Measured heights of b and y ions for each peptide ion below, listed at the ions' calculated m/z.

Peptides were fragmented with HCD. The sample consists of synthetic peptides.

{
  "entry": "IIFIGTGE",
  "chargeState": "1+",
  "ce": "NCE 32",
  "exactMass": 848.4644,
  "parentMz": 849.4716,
  "masses": [148.06, 205.08, 227.18, 306.13, 363.15, 374.24, 476.24, 487.33, 544.35, 623.30, 645.40],
  "heights": [40, 160, 999, 130, 150, 959, 220, 50, 30, 130, 10],
  "label": ["y_1+", "y_2+", "b_2+", "y_3+", "y_4+", "b_3+", "y_5+", "b_4+", "b_5+", "y_6+", "b_6+"]
}

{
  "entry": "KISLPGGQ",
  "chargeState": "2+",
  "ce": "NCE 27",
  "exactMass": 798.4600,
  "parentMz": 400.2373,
  "masses": [147.08, 204.10, 242.19, 261.12, 270.18, 298.69, 327.20, 329.22, 358.17, 442.30, 471.26, 539.36, 596.38, 653.40],
  "heights": [330, 190, 50, 100, 30, 60, 40, 50, 999, 340, 60, 40, 130, 210],
  "label": ["y_1+", "y_2+", "b_2+", "y_3+", "b_5++", "b_6++", "b_7++", "b_3+", "y_4+", "b_4+", "y_5+", "b_5+", "b_6+", "b_7+"]
}

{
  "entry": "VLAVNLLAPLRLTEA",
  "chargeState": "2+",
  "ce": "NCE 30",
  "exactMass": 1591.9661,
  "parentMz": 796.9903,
  "masses": [213.16, 219.10, 284.20, 320.15, 383.27, 497.31, 589.33, 610.39, 702.41, 723.48, 794.51, 799.47, 870.50, 983.59, 1096.67, 1160.75, 1210.72, 1273.84, 1309.78, 1374.88, 1380.82],
  "heights": [509, 20, 759, 20, 100, 140, 50, 200, 20, 50, 50, 999, 939, 849, 240, 20, 529, 20, 110, 20, 110],
  "label": ["b_2+", "y_2+", "b_3+", "y_3+", "b_4+", "b_5+", "y_5+", "b_6+", "y_6+", "b_7+", "b_8+", "y_7+", "y_8+", "y_9+", "y_10+", "b_11+", "y_11+", "b_12+", "y_12+", "b_13+", "y_13+"]
}

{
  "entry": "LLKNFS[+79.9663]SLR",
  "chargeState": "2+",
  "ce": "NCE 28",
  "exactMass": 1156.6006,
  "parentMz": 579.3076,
  "masses": [175.12, 227.18, 288.20, 355.27, 375.24, 466.22, 469.31, 522.77, 542.23, 616.38, 689.30, 803.34, 931.44, 1044.52],
  "heights": [110, 230, 30, 70, 140, 999, 170, 370, 80, 70, 80, 460, 420, 20],
  "label": ["y_1+", "b_2+", "y_2+", "b_3+", "y_3+", "y_7++", "b_4+", "y_8++", "y_4+", "b_5+", "y_5+", "y_6+", "y_7+", "y_8+"]
}

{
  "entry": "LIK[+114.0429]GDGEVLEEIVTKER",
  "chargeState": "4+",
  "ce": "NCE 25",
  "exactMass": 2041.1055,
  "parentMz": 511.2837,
  "masses": [175.12, 227.18, 372.88, 405.90, 414.22, 432.26, 437.75, 463.75, 469.31, 502.27, 533.30, 558.82, 605.99, 608.35, 632.37, 641.36, 643.68, 672.87, 698.38, 701.38, 745.46, 758.90, 787.41, 827.43, 874.50, 908.48, 926.49, 1003.54],
  "heights": [10, 70, 120, 80, 70, 20, 100, 40, 20, 500, 80, 999, 400, 380, 90, 30, 120, 20, 30, 40, 40, 10, 40, 310, 50, 30, 110, 30],
  "label": ["y_1+", "b_2+", "y_9+++", "y_10+++", "b_7++", "y_3+", "y_7++", "b_8++", "b_3+", "y_8++", "y_4+", "y_9++", "y_15+++", "y_10++", "y_5+", "b_5+", "y_16+++", "y_11++", "b_6+", "y_12++", "y_6+", "y_13++", "y_14++", "b_7+", "y_7+", "y_15++", "b_8+", "y_8+"]
}

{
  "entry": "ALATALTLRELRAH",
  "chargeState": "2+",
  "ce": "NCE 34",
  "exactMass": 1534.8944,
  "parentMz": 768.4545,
  "masses": [156.08, 185.13, 227.11, 256.17, 357.21, 383.21, 428.25, 496.30, 498.29, 541.33, 554.83, 590.35, 625.34, 640.88, 642.38, 655.40, 676.39, 690.92, 911.57, 1040.61, 1108.66, 1153.69, 1179.70, 1309.80, 1351.78],
  "heights": [919, 999, 330, 430, 360, 90, 260, 729, 60, 100, 70, 70, 190, 50, 100, 979, 100, 420, 190, 519, 150, 90, 80, 80, 60],
  "label": ["y_1+", "b_2+", "y_2+", "b_3+", "b_4+", "y_3+", "b_5+", "y_4+", "y_8++", "b_6+", "y_9++", "y_10++", "y_5+", "y_11++", "b_7+", "b_12++", "y_12++", "b_13++", "b_9+", "b_10+", "y_9+", "b_11+", "y_10+", "b_12+", "y_12+"]
}

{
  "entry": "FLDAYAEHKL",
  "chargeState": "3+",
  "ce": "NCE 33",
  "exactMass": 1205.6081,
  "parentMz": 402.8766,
  "masses": [132.10, 199.13, 260.20, 261.16, 299.17, 376.19, 380.70, 397.26, 416.22, 447.22, 473.74, 526.30, 530.28, 597.34, 760.40, 831.44, 946.46],
  "heights": [79, 34, 647, 193, 68, 318, 397, 999, 148, 45, 136, 329, 23, 976, 488, 204, 227],
  "label": ["y_1+", "y_3++", "y_2+", "b_2+", "y_5++", "b_3+", "y_6++", "y_3+", "y_7++", "b_4+", "y_8++", "y_4+", "y_9++", "y_5+", "y_6+", "y_7+", "y_8+"]
}

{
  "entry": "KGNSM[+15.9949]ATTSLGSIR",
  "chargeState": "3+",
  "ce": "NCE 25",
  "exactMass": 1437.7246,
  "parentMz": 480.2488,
  "masses": [175.12, 267.62, 273.17, 288.20, 303.14, 316.69, 353.66, 367.21, 375.24, 432.26, 534.23, 545.34, 605.27, 632.37, 706.32, 733.42, 807.37, 834.47, 894.40],
  "heights": [30, 40, 40, 20, 20, 20, 120, 20, 70, 999, 60, 240, 100, 290, 80, 210, 70, 30, 140],
  "label": ["y_1+", "b_5++", "y_5++", "y_2+", "b_6++", "y_6++", "b_7++", "y_7++", "y_3+", "y_4+", "b_5+", "y_5+", "b_6+", "y_6+", "b_7+", "y_7+", "b_8+", "y_8+", "b_9+"]
}

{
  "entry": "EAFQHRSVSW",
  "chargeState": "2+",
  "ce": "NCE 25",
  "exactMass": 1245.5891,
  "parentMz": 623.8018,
  "masses": [201.09, 205.10, 292.13, 348.16, 385.19, 386.20, 391.20, 428.71, 450.23, 476.21, 478.24, 521.76, 523.76, 559.28, 613.27, 634.33, 769.37, 771.39, 856.41, 899.45, 955.47, 1042.51, 1046.52],
  "heights": [240, 250, 569, 120, 20, 40, 20, 160, 110, 70, 729, 999, 779, 370, 150, 450, 150, 789, 90, 400, 330, 100, 190],
  "label": ["b_2+", "y_1+", "y_2+", "b_3+", "b_6++", "y_6++", "y_3+", "b_7++", "y_7++", "b_4+", "b_8++", "b_9++", "y_8++", "y_9++", "b_5+", "y_5+", "b_6+", "y_6+", "b_7+", "y_7+", "b_8+", "b_9+", "y_8+"]
}